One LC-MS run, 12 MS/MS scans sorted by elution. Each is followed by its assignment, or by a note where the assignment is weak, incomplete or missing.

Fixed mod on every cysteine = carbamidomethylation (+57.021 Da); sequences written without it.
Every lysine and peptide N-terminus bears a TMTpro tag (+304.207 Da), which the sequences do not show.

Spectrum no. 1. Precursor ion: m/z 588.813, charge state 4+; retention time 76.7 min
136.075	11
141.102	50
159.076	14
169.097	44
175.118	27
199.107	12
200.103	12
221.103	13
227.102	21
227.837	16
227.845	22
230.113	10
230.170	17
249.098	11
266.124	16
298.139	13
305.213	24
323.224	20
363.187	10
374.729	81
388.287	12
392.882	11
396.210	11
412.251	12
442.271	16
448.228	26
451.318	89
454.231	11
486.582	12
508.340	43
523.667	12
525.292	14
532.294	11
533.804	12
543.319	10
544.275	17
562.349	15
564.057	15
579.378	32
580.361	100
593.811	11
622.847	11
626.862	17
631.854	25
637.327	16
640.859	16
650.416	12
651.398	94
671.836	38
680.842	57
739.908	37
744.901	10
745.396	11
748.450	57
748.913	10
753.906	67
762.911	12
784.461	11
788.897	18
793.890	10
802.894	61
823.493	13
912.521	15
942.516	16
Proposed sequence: HRRS[Phospho]PSVSSPEPAEK - good, 90%
Mods: phosphorylation on S4
Species: Homo sapiens
Fragment ions: 580.361 y2 | 651.398 y3 | 451.318 y1 | 374.729 y4^2 | 753.906 b11-H3PO4^2 | 802.894 b11^2 | 748.450 y4 | 680.842 b9-H2O^2 | 141.102 int(PA-CO) | 169.097 int(PA) | 305.213 tag ion | 227.102 int(PE) | 544.275 b6-H2O^2 | 640.859 b9-H3PO4^2 | 442.271 b1 | 637.327 b8-H2O^2 | 562.349 y2-H2O | 823.493 b4-H3PO4 | 298.139 int(EPA) | 412.251 b4-H3PO4^2 | 199.107 int(PE-CO) | 593.811 b7-H2O^2 | 793.890 b11-H2O^2

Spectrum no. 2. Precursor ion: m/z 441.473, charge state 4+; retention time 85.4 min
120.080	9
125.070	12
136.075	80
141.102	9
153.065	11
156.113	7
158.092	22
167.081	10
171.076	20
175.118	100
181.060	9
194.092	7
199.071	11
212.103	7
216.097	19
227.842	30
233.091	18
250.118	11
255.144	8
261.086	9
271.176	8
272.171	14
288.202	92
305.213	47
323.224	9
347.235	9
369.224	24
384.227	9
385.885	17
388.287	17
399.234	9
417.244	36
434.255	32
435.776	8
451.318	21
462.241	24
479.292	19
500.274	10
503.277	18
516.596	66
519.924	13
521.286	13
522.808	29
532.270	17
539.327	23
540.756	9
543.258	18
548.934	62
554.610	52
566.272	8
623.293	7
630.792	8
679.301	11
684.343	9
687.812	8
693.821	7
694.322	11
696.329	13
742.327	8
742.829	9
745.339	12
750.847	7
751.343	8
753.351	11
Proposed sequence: TNYNDRYDEIR - firm, 99%
Mods: only the fixed ones
Species: Homo sapiens
Fragment ions: 175.118 y1 | 288.202 y2 | 136.075 imm(Y) | 305.213 tag ion | 417.244 y3 | 158.092 y1-NH3 | 503.277 b2-NH3 | 532.270 y4 | 399.234 y3-H2O | 540.756 y8^2 | 271.176 y2-NH3

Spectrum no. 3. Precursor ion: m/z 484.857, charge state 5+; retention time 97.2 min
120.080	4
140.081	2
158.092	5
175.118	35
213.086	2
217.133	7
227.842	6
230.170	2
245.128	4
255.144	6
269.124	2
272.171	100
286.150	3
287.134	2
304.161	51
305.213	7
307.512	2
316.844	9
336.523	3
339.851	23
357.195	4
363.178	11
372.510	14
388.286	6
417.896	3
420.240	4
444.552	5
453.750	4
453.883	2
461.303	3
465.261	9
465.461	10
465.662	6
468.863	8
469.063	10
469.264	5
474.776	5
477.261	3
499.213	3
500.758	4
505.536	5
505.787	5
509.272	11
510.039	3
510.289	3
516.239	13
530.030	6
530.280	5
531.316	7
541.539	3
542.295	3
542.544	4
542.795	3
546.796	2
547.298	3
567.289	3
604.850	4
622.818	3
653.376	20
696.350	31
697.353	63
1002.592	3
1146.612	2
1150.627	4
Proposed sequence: DRESRS[Phospho]PFLKPDER - good, 90%; alternatively DRES[Phospho]RSPFLKPDER - speculative, 10%
Mods: phosphorylation on S6
Species: Homo sapiens
Fragment ions under the best match: 304.161 y2 | 175.118 y1 | 653.376 y8^2 | 372.510 b6^3 | 516.239 y4 | 509.272 b6-H3PO4^2 | 465.461 p-H3PO4^5 M+1 | 316.844 b5^3 | 465.261 p-H3PO4^5 | 305.213 tag ion | 531.316 y6^2 | 465.662 p-H3PO4^5 M+2 | 158.092 y1-NH3 | 474.776 y5^2 | 120.080 imm(F) | 604.850 y7^2 | 420.240 b1 | 1002.592 int(PFLKPD) | 499.213 y4-NH3 | 286.150 y2-H2O | 287.134 y2-NH3 | 453.883 b8^3

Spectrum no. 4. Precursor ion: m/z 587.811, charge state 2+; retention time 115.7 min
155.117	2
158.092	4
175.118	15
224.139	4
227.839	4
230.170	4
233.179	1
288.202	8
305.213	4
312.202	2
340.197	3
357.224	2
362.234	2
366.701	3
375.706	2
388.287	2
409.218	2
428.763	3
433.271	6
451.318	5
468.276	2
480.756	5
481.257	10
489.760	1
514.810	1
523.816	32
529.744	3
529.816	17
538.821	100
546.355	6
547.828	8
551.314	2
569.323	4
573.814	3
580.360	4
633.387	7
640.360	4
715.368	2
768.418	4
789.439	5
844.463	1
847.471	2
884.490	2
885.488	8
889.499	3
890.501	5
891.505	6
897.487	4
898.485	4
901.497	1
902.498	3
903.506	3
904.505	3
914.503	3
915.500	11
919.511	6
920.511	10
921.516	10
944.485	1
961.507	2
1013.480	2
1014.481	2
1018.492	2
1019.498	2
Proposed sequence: GALSSS[Phospho]LR - good, 85%; alternatively GALSS[Phospho]SLR - speculative, 15%
Mods: phosphorylation on S6
Species: Homo sapiens
Fragment ions under the best match: 538.821 p-H3PO4^2 | 175.118 y1 | 288.202 y2 | 633.387 b4 | 546.355 b3 | 433.271 b2 | 789.439 b6-H3PO4 | 158.092 y1-NH3 | 305.213 tag ion | 362.234 b1 | 357.224 y3-H3PO4

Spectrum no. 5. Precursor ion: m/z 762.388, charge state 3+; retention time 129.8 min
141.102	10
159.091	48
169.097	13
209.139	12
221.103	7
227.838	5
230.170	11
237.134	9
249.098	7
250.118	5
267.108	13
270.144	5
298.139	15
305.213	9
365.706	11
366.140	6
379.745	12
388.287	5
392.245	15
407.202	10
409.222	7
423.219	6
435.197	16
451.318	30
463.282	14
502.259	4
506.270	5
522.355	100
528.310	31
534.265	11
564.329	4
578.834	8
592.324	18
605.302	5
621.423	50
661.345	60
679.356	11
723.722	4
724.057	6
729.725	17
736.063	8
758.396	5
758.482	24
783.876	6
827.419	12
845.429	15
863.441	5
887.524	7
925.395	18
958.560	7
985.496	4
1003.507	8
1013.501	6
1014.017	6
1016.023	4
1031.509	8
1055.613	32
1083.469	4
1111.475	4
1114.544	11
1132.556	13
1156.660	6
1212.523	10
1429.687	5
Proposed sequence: SAES[Phospho]PSWTPAEHVAK - fair, 80%; alternatively SAESPS[Phospho]WTPAEHVAK - speculative, 20%
Species: Homo sapiens
Fragment ions under the best match: 522.355 y2 | 661.345 b4-H3PO4 | 621.423 y3 | 159.091 imm(W) | 1055.613 y7 | 528.310 y7^2 | 451.318 y1 | 758.482 y4 | 592.324 b3 | 925.395 b6-H2O | 729.725 p-H3PO4^3 | 435.197 int(PAEH) | 298.139 int(PAE) | 845.429 b6-H3PO4 | 392.245 b1 | 463.282 b2 | 1132.556 b8-H3PO4 | 267.108 int(EH) | 169.097 int(PA) | 209.139 int(HV-CO) | 379.745 y4^2 | 534.265 int(PAEHV) | 141.102 int(PA-CO) | 1212.523 b8-H2O | 305.213 tag ion | 237.134 int(HV) | 578.834 y8^2 | 1031.509 b7-H3PO4 | 887.524 y5 | 249.098 int(EH-H2O) | 958.560 y6 | 783.876 b12-H3PO4^2 | 1156.660 y8 | 1429.687 b11-H3PO4 | 270.144 int(TPA) | 758.396 b5-H3PO4 | 605.302 int(PAEHVA) | 564.329 a3 | 1111.475 b7-H2O

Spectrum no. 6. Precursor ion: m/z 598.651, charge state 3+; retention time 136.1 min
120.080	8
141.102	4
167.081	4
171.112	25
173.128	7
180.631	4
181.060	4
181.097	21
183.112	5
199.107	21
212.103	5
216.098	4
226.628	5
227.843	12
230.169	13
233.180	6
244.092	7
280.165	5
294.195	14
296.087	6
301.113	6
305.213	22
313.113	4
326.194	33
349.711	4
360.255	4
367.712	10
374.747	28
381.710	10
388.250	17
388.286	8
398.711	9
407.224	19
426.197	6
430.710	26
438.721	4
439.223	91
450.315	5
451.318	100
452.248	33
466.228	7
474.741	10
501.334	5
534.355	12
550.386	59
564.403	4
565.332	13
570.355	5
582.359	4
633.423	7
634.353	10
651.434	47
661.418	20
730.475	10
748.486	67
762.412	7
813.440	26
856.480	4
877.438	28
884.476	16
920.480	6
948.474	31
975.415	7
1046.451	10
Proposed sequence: M[Oxidation]LS[Phospho]QDAPTVK - firm, 99%
Mods: oxidation on M1 and phosphorylation on S3
Species: Homo sapiens
Fragment ions: 451.318 y1 | 748.486 y4 | 550.386 y2 | 651.434 y3 | 452.248 b1 | 948.474 b6-H3PO4 | 374.747 y4^2 | 877.438 b5-H3PO4 | 171.112 int(PT-CO) | 305.213 tag ion | 181.097 int(PT-H2O) | 199.107 int(PT) | 565.332 b2 | 1046.451 b6 | 730.475 y4-H2O | 634.353 b3-H3PO4 | 975.415 b5 | 244.092 int(QD) | 633.423 y3-H2O | 762.412 b4-H3PO4 | 501.334 b2-CH4SO | 216.098 int(QD-CO)

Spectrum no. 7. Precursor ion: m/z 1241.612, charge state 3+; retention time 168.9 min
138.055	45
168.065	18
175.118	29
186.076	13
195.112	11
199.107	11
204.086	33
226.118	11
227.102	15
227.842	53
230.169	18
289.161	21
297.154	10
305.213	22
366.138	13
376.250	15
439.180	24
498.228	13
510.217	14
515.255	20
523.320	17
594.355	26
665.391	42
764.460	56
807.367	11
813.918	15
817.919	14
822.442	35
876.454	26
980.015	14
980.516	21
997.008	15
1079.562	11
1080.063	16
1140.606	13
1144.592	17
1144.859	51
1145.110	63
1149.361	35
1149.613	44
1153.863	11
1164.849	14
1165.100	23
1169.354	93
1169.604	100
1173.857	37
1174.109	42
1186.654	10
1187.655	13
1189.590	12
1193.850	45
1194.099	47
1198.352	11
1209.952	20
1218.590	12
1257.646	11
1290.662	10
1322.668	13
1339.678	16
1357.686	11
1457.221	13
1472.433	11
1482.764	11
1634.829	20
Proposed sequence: AFAAVPTS[Phospho]HPPEDAPAQPPTPGPAASPEQLSFR - speculative, 30%; alternatively AFAAVPT[Phospho]SHPPEDAPAQPPTPGPAASPEQLSFR - speculative, 15%; alternatively AFAAVPTSHPPEDAPAQPPTPGPAAS[Phospho]PEQLSFR - speculative, 10%; alternatively other - tentative, 45%
Fragment ions under the best match: 764.460 b5 | 665.391 b4 | 175.118 y1 | 594.355 b3 | 876.454 y7 | 305.213 tag ion | 523.320 b2 | 376.250 b1

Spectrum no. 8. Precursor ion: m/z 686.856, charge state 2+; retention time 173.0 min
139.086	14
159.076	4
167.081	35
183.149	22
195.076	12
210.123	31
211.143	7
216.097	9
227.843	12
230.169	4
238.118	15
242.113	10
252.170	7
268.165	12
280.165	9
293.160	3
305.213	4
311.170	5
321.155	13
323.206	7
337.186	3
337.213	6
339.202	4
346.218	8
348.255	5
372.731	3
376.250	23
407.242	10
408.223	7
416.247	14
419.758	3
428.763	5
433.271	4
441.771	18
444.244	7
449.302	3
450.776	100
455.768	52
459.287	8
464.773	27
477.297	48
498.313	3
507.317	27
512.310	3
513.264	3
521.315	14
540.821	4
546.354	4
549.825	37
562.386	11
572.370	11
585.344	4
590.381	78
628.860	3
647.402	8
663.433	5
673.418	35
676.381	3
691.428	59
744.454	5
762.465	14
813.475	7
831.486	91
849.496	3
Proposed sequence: ATLTAS[Phospho]PLGAS - firm, 99%
Mods: phosphorylation on S6
Species: Homo sapiens
Fragment ions: 831.486 b6-H3PO4 | 590.381 b3 | 691.428 b4 | 477.297 b2 | 673.418 b4-H2O | 376.250 b1 | 183.149 int(PL-CO) | 762.465 b5 | 268.165 int(PLG) | 572.370 b3-H2O | 562.386 a3 | 216.097 y3-H2O | 459.287 b2-H2O | 444.244 y5 | 211.143 int(PL) | 663.433 a4 | 744.454 b5-H2O | 348.255 a1 | 305.213 tag ion | 339.202 int(PLGA) | 159.076 y2-H2O | 449.302 a2 | 513.264 y6-H3PO4

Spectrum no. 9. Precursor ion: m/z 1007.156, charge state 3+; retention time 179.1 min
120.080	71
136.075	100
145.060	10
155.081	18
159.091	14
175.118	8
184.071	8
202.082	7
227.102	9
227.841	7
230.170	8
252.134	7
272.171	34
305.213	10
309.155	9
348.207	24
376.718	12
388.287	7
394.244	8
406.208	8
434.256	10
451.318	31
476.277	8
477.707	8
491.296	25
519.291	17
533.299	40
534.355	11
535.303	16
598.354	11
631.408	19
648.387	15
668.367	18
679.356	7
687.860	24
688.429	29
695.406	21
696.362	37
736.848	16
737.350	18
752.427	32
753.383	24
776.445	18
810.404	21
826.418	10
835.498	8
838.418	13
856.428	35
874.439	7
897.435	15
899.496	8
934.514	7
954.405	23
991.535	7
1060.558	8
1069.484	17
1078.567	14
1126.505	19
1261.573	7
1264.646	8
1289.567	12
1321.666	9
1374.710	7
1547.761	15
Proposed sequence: ETIQGTGSWGPEPPGPGIPPAYSS[Phospho]PR - fair, 70%; alternatively ETIQGTGSWGPEPPGPGIPPAYS[Phospho]SPR - speculative, 30%
Species: Homo sapiens
Fragment ions under the best match: 136.075 imm(Y) | 856.428 y8-H3PO4 | 272.171 y2 | 687.860 y14-H3PO4^2 | 954.405 y8 | 737.350 y14^2 M+1 | 776.445 b4 | 519.291 int(PPGPGI) | 736.848 y14^2 | 535.303 b2 | 648.387 b3 | 1547.761 b12 | 159.091 imm(W) | 1078.567 b8 | 434.256 b1 | 305.213 tag ion | 309.155 int(PGPG) | 1321.666 b10 | 175.118 y1 | 406.208 int(PPGPG) | 477.707 y8^2 | 1060.558 b8-H2O | 1264.646 b9 | 934.514 b6 | 252.134 int(PPG) | 991.535 b7 | 1374.710 y14-H3PO4

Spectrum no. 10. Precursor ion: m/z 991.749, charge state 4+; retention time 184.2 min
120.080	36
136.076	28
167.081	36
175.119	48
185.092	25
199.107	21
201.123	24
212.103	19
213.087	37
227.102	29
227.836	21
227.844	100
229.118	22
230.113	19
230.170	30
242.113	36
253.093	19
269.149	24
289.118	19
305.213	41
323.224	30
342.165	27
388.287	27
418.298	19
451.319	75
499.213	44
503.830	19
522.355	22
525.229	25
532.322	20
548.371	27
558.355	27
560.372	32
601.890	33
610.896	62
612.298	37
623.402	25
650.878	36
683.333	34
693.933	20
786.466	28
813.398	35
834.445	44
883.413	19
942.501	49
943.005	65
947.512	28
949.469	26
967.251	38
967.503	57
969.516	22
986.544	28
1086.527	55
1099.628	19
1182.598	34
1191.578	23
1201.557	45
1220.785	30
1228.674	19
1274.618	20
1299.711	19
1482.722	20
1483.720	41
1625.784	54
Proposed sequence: KTVS[Phospho]LTPS[Phospho]PTTQVETPDLVDHDNTSPLFR - tentative, 55%; alternatively KT[Phospho]VSLTPS[Phospho]PTTQVETPDLVDHDNTSPLFR - speculative, 15%; alternatively KTVS[Phospho]LTPSPTTQVET[Phospho]PDLVDHDNTSPLFR - speculative, 10%; alternatively other - speculative, 20%
Fragment ions under the best match: 610.896 b6-H3PO4^2 | 967.503 p-H3PO4^4 M+1 | 1086.527 y9 | 1625.784 y14 | 175.119 y1 | 1201.557 y10 | 834.445 y7 | 305.213 tag ion | 967.251 p-H3PO4^4 | 650.878 b6-H2O^2 | 120.080 imm(F) | 813.398 y14^2 | 560.372 b5-H3PO4^2 | 1220.785 b6-H3PO4 | 949.469 y8 | 1191.578 y21^2 | 532.322 y4 | 1274.618 y23-H3PO4^2 | 503.830 b4-H3PO4^2

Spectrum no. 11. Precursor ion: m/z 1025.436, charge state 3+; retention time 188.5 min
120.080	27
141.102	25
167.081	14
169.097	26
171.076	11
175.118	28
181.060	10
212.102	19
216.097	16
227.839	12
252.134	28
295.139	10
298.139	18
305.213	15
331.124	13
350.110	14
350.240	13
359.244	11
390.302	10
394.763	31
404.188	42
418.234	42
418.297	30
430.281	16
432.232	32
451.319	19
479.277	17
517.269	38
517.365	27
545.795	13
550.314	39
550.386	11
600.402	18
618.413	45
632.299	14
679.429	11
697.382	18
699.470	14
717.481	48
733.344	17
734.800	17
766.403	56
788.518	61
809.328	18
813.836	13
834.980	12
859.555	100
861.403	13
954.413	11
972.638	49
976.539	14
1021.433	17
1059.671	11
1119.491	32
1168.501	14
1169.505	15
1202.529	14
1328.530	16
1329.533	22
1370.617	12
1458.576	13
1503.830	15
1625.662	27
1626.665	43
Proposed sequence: SSAFS[Phospho]PLGGCTPAECFCQTDIGGDR - firm, 99%
Mods: phosphorylation on S5
Species: Homo sapiens
Fragment ions: 766.403 b5-H3PO4 | 1626.665 y14 M+1 | 404.188 y4 | 550.314 b3 | 517.269 y5 | 175.118 y1 | 1625.662 y14 | 120.080 imm(F) | 1329.533 y11 M+1 | 298.139 int(PAE) | 697.382 b4 | 479.277 b2 | 1021.433 y9 | 733.344 y7 | 1328.530 y11 | 305.213 tag ion | 1169.505 y10 M+1 | 1168.501 y10 | 632.299 y6 | 976.539 b7-H3PO4 | 861.403 y8

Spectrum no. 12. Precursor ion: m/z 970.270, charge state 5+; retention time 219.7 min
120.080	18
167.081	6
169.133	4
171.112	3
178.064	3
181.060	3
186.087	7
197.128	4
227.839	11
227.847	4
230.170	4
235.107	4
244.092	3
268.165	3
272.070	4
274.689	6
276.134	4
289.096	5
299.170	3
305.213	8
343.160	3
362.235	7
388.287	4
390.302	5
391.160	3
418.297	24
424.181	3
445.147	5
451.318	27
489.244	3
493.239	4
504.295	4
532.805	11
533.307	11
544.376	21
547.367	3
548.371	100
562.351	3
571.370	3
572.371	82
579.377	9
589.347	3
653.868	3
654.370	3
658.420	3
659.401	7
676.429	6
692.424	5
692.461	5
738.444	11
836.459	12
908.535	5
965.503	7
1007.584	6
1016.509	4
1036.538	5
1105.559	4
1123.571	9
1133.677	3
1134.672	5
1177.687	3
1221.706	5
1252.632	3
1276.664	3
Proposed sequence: GPLPS[Phospho]PTAGLEESSGQGPSS[Phospho]PVALLGQVQDFQQSAECQPK - tentative, 55%; alternatively GPLPS[Phospho]PTAGLEESS[Phospho]GQGPSSPVALLGQVQDFQQSAECQPK - speculative, 10%; alternatively GPLPS[Phospho]PTAGLEESSGQGPS[Phospho]SPVALLGQVQDFQQSAECQPK - speculative, 10%; alternatively GPLPS[Phospho]PTAGLEES[Phospho]SGQGPSSPVALLGQVQDFQQSAECQPK - speculative, 10%
Species: Homo sapiens
Fragment ions under the best match: 548.371 y2 | 572.371 b3 | 451.318 y1 | 544.376 a3 | 120.080 imm(F) | 836.459 y4 | 738.444 b5-H3PO4 | 1123.571 y7 | 305.213 tag ion | 965.503 y5 | 362.235 b1 | 659.401 y3-NH3 | 186.087 int(GQ) | 676.429 y3 | 274.689 y2^2 | 1007.584 b8-H3PO4 | 289.096 int(CQ) | 1036.538 y6 | 1105.559 b8 | 169.133 int(PV-CO) | 197.128 int(PV) | 276.134 int(FQ) | 1016.509 b7-H2O | 268.165 int(PVA) | 391.160 int(QDF) | 244.092 int(QD) | 1177.687 b10-H3PO4 | 343.160 int(VQD) | 171.112 int(GL) | 658.420 y3-H2O | 299.170 int(LGQ)

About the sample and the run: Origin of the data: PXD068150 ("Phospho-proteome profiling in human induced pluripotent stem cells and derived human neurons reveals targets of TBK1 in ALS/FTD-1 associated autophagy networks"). Sample origin: Homo sapiens. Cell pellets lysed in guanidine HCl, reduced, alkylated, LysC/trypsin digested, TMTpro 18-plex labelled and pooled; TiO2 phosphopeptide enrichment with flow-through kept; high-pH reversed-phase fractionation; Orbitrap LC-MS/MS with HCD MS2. The proteins were cleaved with trypsin. Fragmentation mode: HCD.